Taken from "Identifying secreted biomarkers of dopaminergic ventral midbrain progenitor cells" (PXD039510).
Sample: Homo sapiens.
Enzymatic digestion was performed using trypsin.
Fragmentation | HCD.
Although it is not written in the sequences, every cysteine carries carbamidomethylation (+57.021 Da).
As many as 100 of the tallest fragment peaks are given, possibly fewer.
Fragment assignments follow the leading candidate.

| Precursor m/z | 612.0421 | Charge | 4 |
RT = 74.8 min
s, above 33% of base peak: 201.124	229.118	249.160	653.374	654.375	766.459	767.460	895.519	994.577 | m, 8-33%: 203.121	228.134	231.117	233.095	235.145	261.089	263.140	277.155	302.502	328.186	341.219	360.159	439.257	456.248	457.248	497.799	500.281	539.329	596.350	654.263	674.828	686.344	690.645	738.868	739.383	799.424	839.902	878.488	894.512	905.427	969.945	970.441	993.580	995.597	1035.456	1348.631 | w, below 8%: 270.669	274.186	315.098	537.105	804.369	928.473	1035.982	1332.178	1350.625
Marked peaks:
274.19  y2 +VR
500.28  y4 +PE
686.34  y6 +GE
799.42  y7 +L
928.47  y8 +E
1348.63  y12
674.83  y12^2+
738.87  y13^2+ +K
839.90  y15^2+ +SD
905.43  y16^2+ +M
969.95  y17^2+ +E
1035.46  y18^2+ +M
690.65  y18^3+
277.16  b2 +LY
249.16  a2
360.16  int(VME)
970.44  y17^2+ 13C
First choice: LYVMEMSDKPGEHELGEPEVR (prob. 99%)
Modifications: none | Calculated monoisotopic mass: 2444.1352 Da | Precursor error: +1.7 ppm | Matched intensity: 23% | Cleavages seen: 12 of 20 | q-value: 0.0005 | Organism: Homo sapiens | Neutral mass: 2444.139 Da | Order not shown by the fragments: L1-Y2, S7-D8, P10-H13, G16-E17, P18-E19, V20-R21
Further peaks fit a co-eluting peptide: VEVQIGGPGPLR [z=2] - b2 229.12, b3 328.19, y5 539.33, y6 596.35, y7 653.37, y8 766.46, y9 894.51, y10 993.58